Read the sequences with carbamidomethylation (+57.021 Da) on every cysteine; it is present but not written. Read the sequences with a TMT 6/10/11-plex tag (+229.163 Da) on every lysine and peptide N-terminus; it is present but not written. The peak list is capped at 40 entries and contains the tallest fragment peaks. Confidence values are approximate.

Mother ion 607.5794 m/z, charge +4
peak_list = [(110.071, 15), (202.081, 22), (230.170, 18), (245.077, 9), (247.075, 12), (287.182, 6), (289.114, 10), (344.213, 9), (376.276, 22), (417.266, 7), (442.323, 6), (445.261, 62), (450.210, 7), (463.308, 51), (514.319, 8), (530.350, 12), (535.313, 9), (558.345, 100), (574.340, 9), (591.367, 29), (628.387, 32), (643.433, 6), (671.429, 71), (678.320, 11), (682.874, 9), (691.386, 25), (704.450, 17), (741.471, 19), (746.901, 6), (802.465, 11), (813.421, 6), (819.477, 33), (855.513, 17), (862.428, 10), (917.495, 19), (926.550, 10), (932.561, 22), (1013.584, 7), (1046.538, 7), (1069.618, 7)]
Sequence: NTLIMDEPTNHLDIQSK - 99%
Molecular formula: C99[13C]8H177N25[15N]2O34S
Monoisotopic mass: 2426.2881 Da
Precursor mass error: +0.2 ppm
Bond coverage: 14 of 16
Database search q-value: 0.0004
Observed mass: 2426.288 Da
Order not shown by the fragments: P8-N10
Annotation: 110.071 Imm-H, 230.170 cleaved tag, 245.077 internal-DE, 247.075 internal-MD, 287.182 y(3)-H2O^2, 344.213 b(1), 376.276 y(1), 417.266 a(2), 445.261 b(2), 450.210 internal-PTNH, 463.308 y(2), 530.350 a(3), 535.313 y(7)^2, 558.345 b(3), 574.340 y(3)-NH3, 591.367 y(3), 643.433 a(4), 671.429 b(4), 678.320 internal-PTNHLD, 682.874 y(10)-NH3^2, 691.386 y(10)^2, 704.450 y(4), 746.901 y(11)-H2O^2, 802.465 b(5), 813.421 y(12)^2, 819.477 y(5), 862.428 b(13)^2, 917.495 b(6), 932.561 y(6), 1046.538 b(7), 1069.618 y(7)

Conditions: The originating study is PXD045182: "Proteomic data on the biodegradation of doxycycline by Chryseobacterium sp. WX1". Sample source (organism): Chryseobacterium sp. P567. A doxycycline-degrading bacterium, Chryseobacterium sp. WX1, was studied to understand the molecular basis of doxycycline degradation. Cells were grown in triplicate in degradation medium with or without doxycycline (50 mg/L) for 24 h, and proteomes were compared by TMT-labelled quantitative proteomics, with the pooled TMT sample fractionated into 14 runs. Sample conditions: strain: WX1; material: cells; time: 24 h; medium: doxycycline degradation medium. Digestion of the proteins employed trypsin. Peptides were fragmented with HCD and the spectra were recorded on Orbitrap Exploris 480.